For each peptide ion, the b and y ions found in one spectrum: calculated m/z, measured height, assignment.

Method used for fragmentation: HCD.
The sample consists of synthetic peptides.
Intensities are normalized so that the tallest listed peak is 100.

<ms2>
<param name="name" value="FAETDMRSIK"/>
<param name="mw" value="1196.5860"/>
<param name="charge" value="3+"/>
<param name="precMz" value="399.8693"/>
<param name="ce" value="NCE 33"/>
<peak_mz>147.113 219.113 252.169 260.197 317.689 347.229 348.155 425.726 449.203 490.247 503.330 525.766 634.370 749.397 850.445 979.488</peak_mz>
<h>100 44 2 13 78 12 2 57 1 29 17 36 97 57 81 8</h>
<ion>"y1" "b2" "y4^2+" "y2" "y5^2+" "y3" "b3" "y7^2+" "b4" "y8^2+" "y4" "y9^2+" "y5" "y6" "y7" "y8"</ion>
</ms2>

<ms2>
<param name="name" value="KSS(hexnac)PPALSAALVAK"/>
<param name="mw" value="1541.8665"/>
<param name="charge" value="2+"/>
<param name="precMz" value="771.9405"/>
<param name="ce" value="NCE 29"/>
<peak_mz>147.113 216.134 218.150 317.218 519.321 771.388 940.583 1037.635 1226.663 1327.747 1396.768 1414.779</peak_mz>
<h>16 4 26 9 16 100 12 20 4 4 3 4</h>
<ion>"y1" "b2" "y2" "y3" "y11^2+" "b6" "y10" "y11" "b11" "y12" "b13" "y13"</ion>
</ms2>

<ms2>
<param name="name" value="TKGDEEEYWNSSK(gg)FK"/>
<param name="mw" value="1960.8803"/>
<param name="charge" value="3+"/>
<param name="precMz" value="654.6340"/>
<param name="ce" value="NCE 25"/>
<peak_mz>147.113 230.150 294.181 355.695 395.167 402.198 412.717 476.698 505.756 531.241 536.319 569.738 587.288 623.351 626.759 651.809 660.284 670.276 710.383 789.326 824.426 834.860 866.876 908.395 952.389 1010.505 1138.469 1173.569 1252.512</peak_mz>
<h>9 12 11 5 4 2 8 5 16 6 9 15 6 33 12 3 11 9 67 51 94 3 14 5 100 29 18 6 3</h>
<ion>"y1" "b2" "y2" "y5^2+" "b7^2+" "b4" "y6^2+" "b8^2+" "y7^2+" "b5" "y3" "b9^2+" "y8^2+" "y4" "b10^2+" "y9^2+" "b6" "b11^2+" "y5" "b7" "y6" "b13^2+" "y13^2+" "b14^2+" "b8" "y7" "b9" "y8" "b10"</ion>
</ms2>

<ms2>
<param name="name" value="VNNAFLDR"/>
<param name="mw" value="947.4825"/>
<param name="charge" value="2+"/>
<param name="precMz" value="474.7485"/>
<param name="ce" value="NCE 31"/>
<peak_mz>175.119 214.119 290.146 328.162 399.199 403.230 550.298 621.336 735.378 849.421</peak_mz>
<h>35 44 14 15 6 45 77 51 100 51</h>
<ion>"y1" "b2" "y2" "b3" "b4" "y3" "y4" "y5" "y6" "y7"</ion>
</ms2>

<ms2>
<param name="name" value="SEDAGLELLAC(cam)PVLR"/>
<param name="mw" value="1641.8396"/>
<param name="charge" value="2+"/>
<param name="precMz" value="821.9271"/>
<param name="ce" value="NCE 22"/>
<peak_mz>175.119 217.082 288.203 332.109 403.146 460.167 484.324 573.251 644.355 656.376 702.294 713.890 715.392 815.378 828.476 928.462 941.560 999.499 1070.603 1159.530 1183.687 1240.708 1311.745 1355.651 1426.772 1468.735</peak_mz>
<h>8 5 7 11 9 8 45 20 74 5 25 6 100 35 69 28 54 22 60 16 13 22 3 2 2 3</h>
<ion>"y1" "b2" "y2" "b3" "b4" "b5" "y4" "b6" "y5" "y12^2+" "b7" "y13^2+" "y6" "b8" "y7" "b9" "y8" "b10" "y9" "b11" "y10" "y11" "y12" "b13" "y13" "b14"</ion>
</ms2>

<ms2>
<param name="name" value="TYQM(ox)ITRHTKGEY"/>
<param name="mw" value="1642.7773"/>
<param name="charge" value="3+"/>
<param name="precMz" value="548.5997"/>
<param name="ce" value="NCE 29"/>
<peak_mz>182.081 265.118 393.177 445.728 496.240 540.212 552.793 597.288 626.311 638.827 667.338 690.340 731.859 734.347 754.344 771.872 991.496 1104.580</peak_mz>
<h>10 17 3 2 11 1 9 3 26 2 3 100 7 3 3 22 2 2</h>
<ion>"y1" "b2" "b3" "y7^2+" "y4" "b4" "y9^2+" "y5" "y10^2+" "b10^2+" "b11^2+" "y11^2+" "b12^2+" "y6" "b6" "y12^2+" "y8" "y9"</ion>
</ms2>

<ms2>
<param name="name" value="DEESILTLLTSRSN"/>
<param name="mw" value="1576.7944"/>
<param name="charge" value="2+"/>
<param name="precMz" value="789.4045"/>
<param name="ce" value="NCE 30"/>
<peak_mz>245.077 374.119 376.194 461.151 463.226 564.274 574.235 677.358 788.367 891.489 1004.573 1204.690</peak_mz>
<h>31 17 6 18 17 33 7 44 6 51 100 9</h>
<ion>"b2" "b3" "y3" "b4" "y4" "y5" "b5" "y6" "b7" "y8" "y9" "y11"</ion>
</ms2>

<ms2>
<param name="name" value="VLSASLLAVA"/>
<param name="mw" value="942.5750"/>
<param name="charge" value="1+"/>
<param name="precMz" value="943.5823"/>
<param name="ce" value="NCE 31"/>
<peak_mz>213.160 300.192 371.229 458.261 571.345 684.429 755.466</peak_mz>
<h>36 39 35 68 100 40 36</h>
<ion>"b2" "b3" "b4" "b5" "b6" "b7" "b8"</ion>
</ms2>

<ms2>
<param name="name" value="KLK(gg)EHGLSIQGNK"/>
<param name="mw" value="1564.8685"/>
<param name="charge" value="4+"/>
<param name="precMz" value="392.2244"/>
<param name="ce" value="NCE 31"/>
<peak_mz>147.113 261.156 318.177 375.716 404.227 446.236 460.769 477.262 504.285 559.320 560.827 646.352 750.426 807.447 816.457</peak_mz>
<h>53 24 86 43 46 46 45 7 100 12 7 18 14 8 5</h>
<ion>"y1" "y2" "y3" "b5^2+" "b6^2+" "y4" "b7^2+" "y9^2+" "b8^2+" "y5" "b9^2+" "y6" "b5" "b6" "y8"</ion>
</ms2>

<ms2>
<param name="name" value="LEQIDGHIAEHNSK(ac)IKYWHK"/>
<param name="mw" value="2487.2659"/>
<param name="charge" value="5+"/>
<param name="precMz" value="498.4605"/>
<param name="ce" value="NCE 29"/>
<peak_mz>147.113 243.134 284.172 371.193 461.582 470.251 489.256 528.276 553.777 565.970 566.319 611.657 619.327 623.341 630.664 633.314 669.006 691.870 706.701 756.391 761.409 791.910 792.401 793.384 848.452 874.493</peak_mz>
<h>36 100 17 32 13 16 6 5 61 6 20 15 6 23 34 20 73 22 43 14 7 38 42 7 24 5</h>
<ion>"y1" "b2" "y2" "b3" "y10^3+" "y3" "b9^2+" "y12^3+" "b10^2+" "y13^3+" "y8^2+" "y14^3+" "b16^3+" "y9^2+" "y15^3+" "y4" "y16^3+" "y10^2+" "y17^3+" "y11^2+" "y5" "y12^2+" "y19^3+" "b7" "y13^2+" "y6"</ion>
</ms2>